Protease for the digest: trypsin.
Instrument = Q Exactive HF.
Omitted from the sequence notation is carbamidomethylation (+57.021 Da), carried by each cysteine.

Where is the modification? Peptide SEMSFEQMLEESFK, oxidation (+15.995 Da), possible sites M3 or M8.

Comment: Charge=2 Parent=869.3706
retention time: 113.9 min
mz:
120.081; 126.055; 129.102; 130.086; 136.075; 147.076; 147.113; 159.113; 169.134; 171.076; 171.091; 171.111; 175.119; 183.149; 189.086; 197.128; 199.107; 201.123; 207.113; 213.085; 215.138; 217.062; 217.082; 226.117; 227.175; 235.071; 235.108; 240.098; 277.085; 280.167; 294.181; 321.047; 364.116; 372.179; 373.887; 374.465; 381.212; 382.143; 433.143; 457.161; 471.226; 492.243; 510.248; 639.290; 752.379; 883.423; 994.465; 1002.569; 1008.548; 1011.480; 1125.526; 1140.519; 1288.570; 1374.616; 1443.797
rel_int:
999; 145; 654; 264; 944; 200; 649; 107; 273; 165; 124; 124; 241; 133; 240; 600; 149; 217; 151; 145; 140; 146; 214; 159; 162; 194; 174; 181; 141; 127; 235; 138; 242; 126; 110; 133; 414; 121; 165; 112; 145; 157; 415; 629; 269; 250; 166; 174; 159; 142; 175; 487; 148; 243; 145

The peptide is SEM(+15.99)SFEQMLEESFK, with the modification on M3. Fits M3, not M8: y(7) at 883.423, y(9) at 1140.519 and y(11) at 1374.616.

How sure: 99%
Ions assigned: y(1) 147.11; y(2) 294.18; y(3) 381.21; y(4) 510.25; y(5) 639.29; y(6) 752.38; y(7) 883.42; y(8) 1011.48; y(9) 1140.52; y(11) 1374.62; b(2) 217.08; b(3) 364.12; y(1)-18 129.10; y(1)-17 130.09; y(4)-18 492.24; y(8)-17 994.47; b(4)-18 433.14; a(2) 189.09; SF-28 internal 207.11; M(+15.99)S-18 internal 217.06; M(+15.99)S internal 235.07; SF internal 235.11; EM(+15.99) internal 277.09; LEE internal 372.18; M(+15.99)SF internal 382.14; immonium F 120.08